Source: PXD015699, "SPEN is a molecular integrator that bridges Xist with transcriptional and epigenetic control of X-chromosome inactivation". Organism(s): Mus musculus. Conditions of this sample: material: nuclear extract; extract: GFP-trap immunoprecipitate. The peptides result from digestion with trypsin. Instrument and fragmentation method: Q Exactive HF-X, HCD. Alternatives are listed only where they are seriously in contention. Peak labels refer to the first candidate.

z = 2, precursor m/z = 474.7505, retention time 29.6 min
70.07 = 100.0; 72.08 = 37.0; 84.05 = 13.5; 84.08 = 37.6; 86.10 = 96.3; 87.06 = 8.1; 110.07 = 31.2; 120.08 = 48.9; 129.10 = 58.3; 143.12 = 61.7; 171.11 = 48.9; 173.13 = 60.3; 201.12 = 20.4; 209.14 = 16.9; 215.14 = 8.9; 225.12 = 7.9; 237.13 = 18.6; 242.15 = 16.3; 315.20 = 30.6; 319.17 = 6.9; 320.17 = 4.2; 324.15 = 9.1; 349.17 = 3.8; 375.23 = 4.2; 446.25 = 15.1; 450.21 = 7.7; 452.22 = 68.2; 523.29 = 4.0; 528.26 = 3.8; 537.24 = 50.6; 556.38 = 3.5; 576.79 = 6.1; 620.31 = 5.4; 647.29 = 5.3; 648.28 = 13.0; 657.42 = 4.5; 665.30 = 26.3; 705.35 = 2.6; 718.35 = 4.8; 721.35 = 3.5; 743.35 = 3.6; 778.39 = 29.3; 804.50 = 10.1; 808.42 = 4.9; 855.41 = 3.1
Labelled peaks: imm. V at 72.08; imm. Q-NH3 at 84.05; imm. L/I at 86.10; a2 at 143.12; b2 at 171.11; y3 at 319.17; y6-H2O²⁺ at 324.15; y4 at 450.21; y5 at 537.24; y6-H2O at 647.29; y6-NH3 at 648.28; y6 at 665.30; y7 at 778.39
What it could be: {"AVLQSMSGR": "99%"}
Chemical formula: C38H69N13O13S
Calculated mass: 947.4859 Da
Error: +0.6 ppm
Cleavages seen: 5 of 8
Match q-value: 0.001
Measured neutral mass: 947.486 Da
Further peaks fit a co-eluting peptide: HVTNPAFTKLPAK (3+, m/z 475.27): b2 at 237.13; y3 at 315.20; b4 at 452.22; y5 at 556.38; b6 at 620.31; y6 at 657.42; y7 at 804.50